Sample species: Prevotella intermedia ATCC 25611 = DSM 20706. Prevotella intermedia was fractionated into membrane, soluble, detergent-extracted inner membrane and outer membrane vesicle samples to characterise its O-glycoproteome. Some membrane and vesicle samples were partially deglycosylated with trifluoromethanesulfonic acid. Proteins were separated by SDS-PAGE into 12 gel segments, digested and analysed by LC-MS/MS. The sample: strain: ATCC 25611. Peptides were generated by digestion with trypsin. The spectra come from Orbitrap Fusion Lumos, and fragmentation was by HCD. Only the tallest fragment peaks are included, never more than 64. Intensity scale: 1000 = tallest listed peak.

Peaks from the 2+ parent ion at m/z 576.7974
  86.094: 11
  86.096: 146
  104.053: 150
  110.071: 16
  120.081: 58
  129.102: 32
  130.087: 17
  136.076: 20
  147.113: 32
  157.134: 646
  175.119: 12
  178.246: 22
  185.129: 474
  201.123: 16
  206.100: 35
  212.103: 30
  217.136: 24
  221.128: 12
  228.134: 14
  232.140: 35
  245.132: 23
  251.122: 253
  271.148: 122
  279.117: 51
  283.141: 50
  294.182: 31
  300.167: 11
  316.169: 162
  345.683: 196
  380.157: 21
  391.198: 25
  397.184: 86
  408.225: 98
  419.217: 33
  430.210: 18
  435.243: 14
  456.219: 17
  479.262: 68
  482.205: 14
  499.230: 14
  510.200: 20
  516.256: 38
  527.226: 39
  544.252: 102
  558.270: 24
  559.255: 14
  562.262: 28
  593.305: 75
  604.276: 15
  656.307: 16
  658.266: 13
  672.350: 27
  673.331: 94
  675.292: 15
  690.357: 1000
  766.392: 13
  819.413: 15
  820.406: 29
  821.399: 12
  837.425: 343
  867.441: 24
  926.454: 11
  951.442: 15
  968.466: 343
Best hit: AIMFPNANFK, probability 0.99
Modifications: none | Calculated monoisotopic mass: 1151.5798 Da | Precursor error: +0.4 ppm | Protein: Ribosomal RNA small subunit methyltransferase G (rsmG, A0A1P8JP14) | Residues: 83-92 | Taxon: Prevotella intermedia | Termini: one end was not made by the enzyme | Order not shown by the fragments: A1-I2
Labelled peaks:
y6	690.357
a2	157.134
b2	185.129
y8	968.466
y7	837.425
MF-CO internal	251.122
y6++	345.683
b3	316.169
immonium M	104.053
immonium L/I	86.096
PNANF internal	544.252
y3	408.225
y6-NH3	673.331
PNAN internal	397.184
y5	593.305
y4	479.262
immonium F	120.081
MF internal	279.117
PNA internal	283.141
y7++	419.217
y1-H2O	129.102
y1	147.113
y2	294.182
PN internal	212.103
y7-NH3	820.406
y3-NH3	391.198
IM-CO internal	217.136
IM internal	245.132
FPNA internal	430.210
y1-NH3	130.087
y8-NH3	951.442